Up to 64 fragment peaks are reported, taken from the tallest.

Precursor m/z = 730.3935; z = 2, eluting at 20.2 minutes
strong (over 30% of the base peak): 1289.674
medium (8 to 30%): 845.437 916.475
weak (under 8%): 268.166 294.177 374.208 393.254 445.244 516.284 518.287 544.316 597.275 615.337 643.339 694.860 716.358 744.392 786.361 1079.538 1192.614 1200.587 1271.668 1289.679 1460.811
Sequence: AVPIYATTSYVFK
ID confidence: 0.99
Close rivals: n/a
PTMs: none
Formula: C71H106N14O19
Precursor mass error: -2.3 ppm
Bonds covered: 9 of 12
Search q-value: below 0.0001
Protein match: O-acetylhomoserine/O-acetylserine sulfhydrylase (Amuc_2013, B2UP52)
Order not fixed by the main ion series: A1-V2, S9-Y10, F12-K13
Interpreted peaks: [(268.166, "b3"), (294.177, "y2"), (374.208, "internal-PIY"), (393.254, "y3"), (445.244, "internal-PIYA"), (544.316, "b5"), (643.339, "y5"), (744.392, "y6"), (845.437, "y7"), (916.475, "y8"), (1079.538, "y9"), (1192.614, "y10"), (1271.668, "y11-H2O"), (1289.679, "y11")]

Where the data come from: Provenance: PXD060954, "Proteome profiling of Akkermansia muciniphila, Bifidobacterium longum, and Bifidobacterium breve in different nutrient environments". The specimen is from Akkermansia muciniphila ATCC BAA-835. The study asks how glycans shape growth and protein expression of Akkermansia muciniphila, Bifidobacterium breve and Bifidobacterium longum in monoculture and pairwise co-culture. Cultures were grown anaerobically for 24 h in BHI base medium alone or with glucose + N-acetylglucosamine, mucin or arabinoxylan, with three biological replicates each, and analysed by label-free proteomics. Experimental condition: strain: ATCC BAA-835; treatment: monoculture; medium: BHI base medium; material: cell pellet; time: 24 h. Protease: trypsin. Instrument = timsTOF Pro.